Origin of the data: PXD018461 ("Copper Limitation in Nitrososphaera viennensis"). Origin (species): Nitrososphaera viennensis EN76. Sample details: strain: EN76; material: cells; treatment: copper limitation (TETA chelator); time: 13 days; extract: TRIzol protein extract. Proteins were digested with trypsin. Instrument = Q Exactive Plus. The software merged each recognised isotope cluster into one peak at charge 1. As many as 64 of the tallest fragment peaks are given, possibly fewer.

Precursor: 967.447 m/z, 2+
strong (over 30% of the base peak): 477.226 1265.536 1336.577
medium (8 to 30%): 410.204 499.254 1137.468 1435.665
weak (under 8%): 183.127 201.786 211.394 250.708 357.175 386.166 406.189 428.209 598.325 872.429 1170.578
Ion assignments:
y3 +AC[+57.0215]R 406.189
y4 +A 477.226
y10 1137.468
y12 +GA 1265.536
y13 +A 1336.577
y14 +V 1435.665
b4 357.175
b5 +A 428.209
b6 +A 499.254
b7 +V 598.325
b5-H2O 410.204
Leading candidate: AGLDAAVAGATC[+57.0215]GQVDAAC[+57.0215]R [90%]
Modifications: carbamidomethylation on C12 and carbamidomethylation on C19
Calculated mass: 1932.8782 Da
Matched intensity: 89%
Taxon: Nitrososphaera viennensis